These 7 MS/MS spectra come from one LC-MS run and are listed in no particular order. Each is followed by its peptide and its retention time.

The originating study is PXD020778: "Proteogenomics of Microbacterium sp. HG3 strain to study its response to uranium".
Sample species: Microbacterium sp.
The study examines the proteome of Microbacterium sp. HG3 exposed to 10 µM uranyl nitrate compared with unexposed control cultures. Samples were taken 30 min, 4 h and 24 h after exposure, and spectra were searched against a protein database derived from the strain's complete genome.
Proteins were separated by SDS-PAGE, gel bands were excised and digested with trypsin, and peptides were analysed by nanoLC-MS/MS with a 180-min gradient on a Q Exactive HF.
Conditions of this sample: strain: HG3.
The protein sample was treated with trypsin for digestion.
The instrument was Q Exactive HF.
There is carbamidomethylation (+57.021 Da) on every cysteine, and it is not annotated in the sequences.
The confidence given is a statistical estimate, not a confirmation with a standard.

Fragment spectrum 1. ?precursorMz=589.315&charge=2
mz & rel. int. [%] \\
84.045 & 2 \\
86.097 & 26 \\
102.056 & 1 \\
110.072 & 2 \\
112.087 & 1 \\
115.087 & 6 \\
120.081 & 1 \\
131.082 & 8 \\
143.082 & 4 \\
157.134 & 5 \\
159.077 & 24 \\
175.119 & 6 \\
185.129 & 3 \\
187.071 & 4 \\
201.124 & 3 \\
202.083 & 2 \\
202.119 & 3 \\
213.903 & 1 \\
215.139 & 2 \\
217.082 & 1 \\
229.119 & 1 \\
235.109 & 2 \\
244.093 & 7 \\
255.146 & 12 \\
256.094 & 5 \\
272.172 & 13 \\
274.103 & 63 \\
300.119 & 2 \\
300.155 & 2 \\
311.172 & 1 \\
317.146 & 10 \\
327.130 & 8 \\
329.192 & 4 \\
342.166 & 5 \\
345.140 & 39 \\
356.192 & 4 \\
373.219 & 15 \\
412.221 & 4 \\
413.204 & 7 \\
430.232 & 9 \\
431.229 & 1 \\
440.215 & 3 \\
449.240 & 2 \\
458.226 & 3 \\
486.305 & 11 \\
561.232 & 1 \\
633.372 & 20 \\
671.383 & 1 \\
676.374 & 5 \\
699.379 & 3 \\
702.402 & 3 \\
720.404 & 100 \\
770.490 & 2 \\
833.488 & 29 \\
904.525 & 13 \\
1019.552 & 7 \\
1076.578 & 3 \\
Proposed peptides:
- TGDAISFITPR - 99%
Assigned peaks: Imm-L/I (86.097), Imm-R-NH3 (112.087), Imm-F (120.081), a2 (131.082), int. AI-CO (157.134), b2 (159.077), y1 (175.119), int. AI (185.129), int. DA (187.071), int. IS (201.124), int. IT (215.139), int. SF (235.109), int. GDA (244.093), y2-NH3 (255.146), b3-H2O (256.094), y2 (272.172), b3 (274.103), int. DAI (300.155), a4 (317.146), b4-H2O (327.130), b4 (345.140), y3-NH3 (356.192), y3 (373.219), a5 (430.232), b5-H2O (440.215), int. SFIT (449.240), b5 (458.226), y4 (486.305), y5 (633.372), y6 (720.404), y7 (833.488), y8 (904.525), y9 (1019.552), y10 (1076.578)
Recorded at 61.0 min

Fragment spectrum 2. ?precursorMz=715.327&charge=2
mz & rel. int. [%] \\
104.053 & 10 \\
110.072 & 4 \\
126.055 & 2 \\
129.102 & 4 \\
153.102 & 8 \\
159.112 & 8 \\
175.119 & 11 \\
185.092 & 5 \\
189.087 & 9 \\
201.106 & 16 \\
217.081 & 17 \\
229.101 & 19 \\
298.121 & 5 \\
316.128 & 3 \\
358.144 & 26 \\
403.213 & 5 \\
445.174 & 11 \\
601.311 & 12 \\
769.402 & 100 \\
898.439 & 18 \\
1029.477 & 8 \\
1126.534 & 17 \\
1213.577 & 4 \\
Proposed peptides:
- SESPMEPAPTPMR - 99%
Assigned peaks: Imm-M (104.053), y1 (175.119), int. SP (185.092), a2 (189.087), int. PM-CO (201.106), b2 (217.081), int. PM (229.101), int. PME (358.144), y3 (403.213), int. ESPM (445.174), y5 (601.311), y7 (769.402), y8 (898.439), y9 (1029.477), y10 (1126.534), y11 (1213.577)
Recorded at 32.1 min

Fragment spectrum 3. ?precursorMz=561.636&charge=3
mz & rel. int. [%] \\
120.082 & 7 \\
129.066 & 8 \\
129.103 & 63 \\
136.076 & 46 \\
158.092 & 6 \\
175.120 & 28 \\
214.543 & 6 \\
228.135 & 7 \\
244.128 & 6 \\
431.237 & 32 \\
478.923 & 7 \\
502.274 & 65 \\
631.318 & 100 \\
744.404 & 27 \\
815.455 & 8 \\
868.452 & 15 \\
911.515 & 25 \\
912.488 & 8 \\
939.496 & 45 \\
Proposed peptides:
- GAVLRQENALEAANAR - 99%
Assigned peaks: b2 (129.066), y1-NH3 (158.092), y1 (175.120), b3 (228.135), y4 (431.237), y5 (502.274), y6 (631.318), y7 (744.404), b9 (939.496)
Recorded at 25.2 min

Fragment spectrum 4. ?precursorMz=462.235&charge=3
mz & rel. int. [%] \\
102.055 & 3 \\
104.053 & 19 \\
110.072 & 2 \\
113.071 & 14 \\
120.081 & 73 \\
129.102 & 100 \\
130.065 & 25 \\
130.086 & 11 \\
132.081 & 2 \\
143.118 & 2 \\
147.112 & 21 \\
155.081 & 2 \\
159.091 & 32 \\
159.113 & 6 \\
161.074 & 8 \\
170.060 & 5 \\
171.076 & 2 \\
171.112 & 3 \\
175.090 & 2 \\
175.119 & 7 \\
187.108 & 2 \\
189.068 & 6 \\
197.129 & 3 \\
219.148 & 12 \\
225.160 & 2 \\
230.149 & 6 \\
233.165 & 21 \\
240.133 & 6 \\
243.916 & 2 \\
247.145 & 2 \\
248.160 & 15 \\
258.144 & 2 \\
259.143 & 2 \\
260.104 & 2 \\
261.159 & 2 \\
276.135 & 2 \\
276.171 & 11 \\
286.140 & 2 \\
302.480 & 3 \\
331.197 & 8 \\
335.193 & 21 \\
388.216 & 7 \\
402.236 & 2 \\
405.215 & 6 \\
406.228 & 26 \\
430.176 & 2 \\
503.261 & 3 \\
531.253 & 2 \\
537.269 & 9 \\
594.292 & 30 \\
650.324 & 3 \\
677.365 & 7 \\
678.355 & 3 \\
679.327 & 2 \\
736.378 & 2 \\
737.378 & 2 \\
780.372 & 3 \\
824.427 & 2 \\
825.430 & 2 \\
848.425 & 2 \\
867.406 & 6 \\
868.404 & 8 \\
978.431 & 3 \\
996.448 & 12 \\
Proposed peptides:
- LFKESWGMASTK - 99%
Assigned peaks: Imm-E (102.055), Imm-M (104.053), Imm-F (120.081), y1-H2O (129.102), y1-NH3 (130.086), y1 (147.112), Imm-W (159.091), int. GM-CO (161.074), int. GM (189.068), y2-H2O (230.149), a2 (233.165), int. KE-H2O (240.133), y2 (248.160), int. KE (258.144), int. GMA (260.104), b2 (261.159), int. FK (276.171), y3 (335.193), y4-H2O (388.216), int. FKE (405.215), y4 (406.228), int. KESW (531.253), y5 (537.269), y6 (594.292), y7 (780.372), b7 (848.425), y8 (867.406), y9-H2O (978.431), y9 (996.448)
Further peaks fit a co-eluting peptide: VFFQAPSK/2 at m/z 462.25, with b2 (247.145), y3 (331.197), y4 (402.236), y6 (677.365), y7 (824.427)
Recorded at 38.6 min

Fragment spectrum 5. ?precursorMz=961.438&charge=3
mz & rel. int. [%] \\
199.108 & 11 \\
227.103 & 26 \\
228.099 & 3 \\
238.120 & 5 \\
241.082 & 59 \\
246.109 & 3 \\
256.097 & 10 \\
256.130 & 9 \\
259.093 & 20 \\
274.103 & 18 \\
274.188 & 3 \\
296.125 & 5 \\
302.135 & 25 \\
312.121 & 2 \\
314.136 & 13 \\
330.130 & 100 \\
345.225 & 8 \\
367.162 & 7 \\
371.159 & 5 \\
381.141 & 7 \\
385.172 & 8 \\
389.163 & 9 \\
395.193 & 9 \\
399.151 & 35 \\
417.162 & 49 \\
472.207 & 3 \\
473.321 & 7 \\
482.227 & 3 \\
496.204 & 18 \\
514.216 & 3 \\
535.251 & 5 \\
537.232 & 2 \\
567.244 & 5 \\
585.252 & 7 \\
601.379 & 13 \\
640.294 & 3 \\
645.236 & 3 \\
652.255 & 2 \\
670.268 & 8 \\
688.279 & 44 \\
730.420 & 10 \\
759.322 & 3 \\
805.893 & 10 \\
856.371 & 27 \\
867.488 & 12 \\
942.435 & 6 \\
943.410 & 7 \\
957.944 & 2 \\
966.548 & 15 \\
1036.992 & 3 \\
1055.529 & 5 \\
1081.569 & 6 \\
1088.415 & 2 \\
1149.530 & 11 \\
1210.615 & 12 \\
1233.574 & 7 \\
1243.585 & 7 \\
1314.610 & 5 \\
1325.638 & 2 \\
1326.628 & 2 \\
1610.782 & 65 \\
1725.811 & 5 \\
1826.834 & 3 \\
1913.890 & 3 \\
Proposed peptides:
- (+42.01)-TDASPAPESASTDPSTDEDVHEQKAVR - 99%
Assigned peaks: int. PE-CO (199.108), int. PE (227.103), int. SAS-H2O (228.099), int. ASP-H2O (238.120), b2-H2O (241.082), int. SAS (246.109), int. ASP (256.130), b2 (259.093), int. DAS (274.103), y2 (274.188), int. PES-H2O (296.125), a3 (302.135), b3-H2O (312.121), int. PES (314.136), b3 (330.130), y3 (345.225), int. DASP (371.159), int. APES (385.172), int. PAPE (395.193), b4-H2O (399.151), b4 (417.162), int. PESAS (472.207), y4 (473.321), int. PAPES (482.227), b5-H2O (496.204), b5 (514.216), b6-H2O (567.244), b6 (585.252), y5 (601.379), int. PSTDED (645.236), y6 (730.420), y14^2 (805.893), y7 (867.488), y8 (966.548), y9 (1081.569), y21^2 (1149.530), y10 (1210.615), y23^2 (1233.574), y11 (1325.638), y14 (1610.782), y15 (1725.811), y16 (1826.834), y17 (1913.890)
Recorded at 25.4 min

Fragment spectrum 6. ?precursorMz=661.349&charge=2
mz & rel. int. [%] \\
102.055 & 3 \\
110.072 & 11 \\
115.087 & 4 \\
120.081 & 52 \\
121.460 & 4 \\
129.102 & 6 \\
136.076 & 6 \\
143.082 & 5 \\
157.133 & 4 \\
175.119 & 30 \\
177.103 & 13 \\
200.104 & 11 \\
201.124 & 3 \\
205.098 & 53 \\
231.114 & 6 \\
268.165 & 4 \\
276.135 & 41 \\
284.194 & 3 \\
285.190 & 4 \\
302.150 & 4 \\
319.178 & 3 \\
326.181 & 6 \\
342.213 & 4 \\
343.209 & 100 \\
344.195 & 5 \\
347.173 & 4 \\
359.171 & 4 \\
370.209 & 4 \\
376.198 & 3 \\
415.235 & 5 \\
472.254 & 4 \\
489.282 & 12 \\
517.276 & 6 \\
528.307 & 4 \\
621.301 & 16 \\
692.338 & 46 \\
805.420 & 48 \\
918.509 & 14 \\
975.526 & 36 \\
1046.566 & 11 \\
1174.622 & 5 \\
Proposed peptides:
- FGAAGLLAYDPAR - 99%
Assigned peaks: int. AA-CO (115.087), Imm-F (120.081), Imm-Y (136.076), int. AA (143.082), y1 (175.119), a2 (177.103), int. GAA (200.104), b2 (205.098), b3 (276.135), a4 (319.178), y3-NH3 (326.181), y3 (343.209), b4 (347.173), a6 (489.282), b6 (517.276), y5 (621.301), y6 (692.338), y7 (805.420), y8 (918.509), y9 (975.526), y10 (1046.566), y12 (1174.622)
Recorded at 75.2 min

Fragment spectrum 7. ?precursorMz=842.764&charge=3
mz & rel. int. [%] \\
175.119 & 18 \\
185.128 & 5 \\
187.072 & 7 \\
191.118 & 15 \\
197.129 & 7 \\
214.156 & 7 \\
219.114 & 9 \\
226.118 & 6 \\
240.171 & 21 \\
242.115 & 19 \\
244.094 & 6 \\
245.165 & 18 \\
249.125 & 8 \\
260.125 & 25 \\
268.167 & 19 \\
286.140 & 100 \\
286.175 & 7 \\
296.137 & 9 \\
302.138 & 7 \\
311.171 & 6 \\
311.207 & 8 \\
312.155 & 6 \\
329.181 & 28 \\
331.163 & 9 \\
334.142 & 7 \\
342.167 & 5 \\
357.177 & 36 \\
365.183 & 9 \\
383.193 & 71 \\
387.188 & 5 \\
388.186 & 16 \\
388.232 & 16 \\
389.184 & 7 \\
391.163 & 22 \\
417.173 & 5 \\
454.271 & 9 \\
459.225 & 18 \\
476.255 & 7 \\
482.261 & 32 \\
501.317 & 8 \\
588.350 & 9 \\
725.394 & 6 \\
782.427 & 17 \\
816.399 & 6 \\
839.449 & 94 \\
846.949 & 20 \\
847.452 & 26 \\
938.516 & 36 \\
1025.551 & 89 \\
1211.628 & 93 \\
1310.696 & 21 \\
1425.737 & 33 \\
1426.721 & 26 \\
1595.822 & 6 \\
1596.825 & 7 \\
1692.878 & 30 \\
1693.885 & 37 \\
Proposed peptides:
- GLDAFTSAAPGIDVWSVGGHSLGGVR - 99%
Assigned peaks: y1 (175.119), int. DA (187.072), int. AF-CO (191.118), int. AF (219.114), int. APG (226.118), int. TSA-H2O (242.115), int. FT (249.125), int. TSA (260.125), int. PGI (268.167), b3 (286.140), a4 (329.181), int. TSAA (331.163), int. DAF (334.142), b4 (357.177), int. PGID (383.193), y4 (388.232), int. PGIDV (482.261), y5 (501.317), y6 (588.350), y8 (782.427), b9-H2O (816.399), y9 (839.449), y17^2 (846.949), y17^2 isotope (847.452), y10 (938.516), y11 (1025.551), y12 (1211.628), y13 (1310.696), y14 (1425.737), y16 (1595.822), y16 isotope (1596.825), y17 (1692.878), y17 isotope (1693.885)
Recorded at 93.8 min